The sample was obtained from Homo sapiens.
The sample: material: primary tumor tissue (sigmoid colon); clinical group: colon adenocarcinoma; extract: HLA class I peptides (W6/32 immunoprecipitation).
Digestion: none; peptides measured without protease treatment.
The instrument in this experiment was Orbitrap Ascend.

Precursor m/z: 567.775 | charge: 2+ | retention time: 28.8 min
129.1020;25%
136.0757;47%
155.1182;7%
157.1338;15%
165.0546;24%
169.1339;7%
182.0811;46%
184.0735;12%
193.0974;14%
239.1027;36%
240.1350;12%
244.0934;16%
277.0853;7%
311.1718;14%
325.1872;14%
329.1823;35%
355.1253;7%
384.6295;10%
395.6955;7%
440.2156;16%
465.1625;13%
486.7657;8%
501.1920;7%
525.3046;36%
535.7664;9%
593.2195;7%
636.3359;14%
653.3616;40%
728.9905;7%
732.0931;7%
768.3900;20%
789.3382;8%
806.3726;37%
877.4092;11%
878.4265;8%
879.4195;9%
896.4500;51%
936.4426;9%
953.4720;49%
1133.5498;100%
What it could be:
1. KEAPVQDQGY - firm
Backbone bonds with an ion: 7 of 9
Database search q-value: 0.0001
Precursor neutral mass: 1133.535 Da
Peak identities: 136.0757 [Y immonium], 182.0811 [y1], 239.1027 [y2], 240.1350 [b2-H2O], 244.0934 [int(QD)], 311.1718 [b3-H2O], 325.1872 [int(PVQ)], 329.1823 [b3], 440.2156 [b8-NH3++], 465.1625 [y4-NH3], 525.3046 [b5], 593.2195 [y5-NH3], 636.3359 [b6-NH3], 653.3616 [b6], 768.3900 [b7], 789.3382 [y7-NH3], 806.3726 [y7], 877.4092 [y8], 879.4195 [b8-NH3], 896.4500 [b8], 936.4426 [b9-NH3], 953.4720 [b9]